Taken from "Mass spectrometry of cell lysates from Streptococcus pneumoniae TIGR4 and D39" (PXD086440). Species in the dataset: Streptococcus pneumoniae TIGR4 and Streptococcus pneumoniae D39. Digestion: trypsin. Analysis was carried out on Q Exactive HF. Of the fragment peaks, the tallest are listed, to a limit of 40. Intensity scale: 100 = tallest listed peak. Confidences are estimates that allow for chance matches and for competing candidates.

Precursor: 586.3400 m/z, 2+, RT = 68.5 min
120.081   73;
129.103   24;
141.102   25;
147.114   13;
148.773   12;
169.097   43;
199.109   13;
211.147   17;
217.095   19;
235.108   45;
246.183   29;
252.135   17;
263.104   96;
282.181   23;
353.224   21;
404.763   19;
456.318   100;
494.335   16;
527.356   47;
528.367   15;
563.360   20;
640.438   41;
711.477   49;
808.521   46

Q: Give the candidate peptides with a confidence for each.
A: FDTPAIAPLVK
Certainty: very high

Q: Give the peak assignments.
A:
Imm-F: 120.081
y(1)-H2O: 129.103
internal-PA-CO: 141.102
y(1): 147.114
internal-PA: 169.097
internal-TP: 199.109
a(2): 235.108
y(2): 246.183
b(2): 263.104
internal-PAI: 282.181
y(8)(2+): 404.763
y(4): 456.318
y(5): 527.356
internal-PAIAPL: 563.360
y(6): 640.438
y(7): 711.477
y(8): 808.521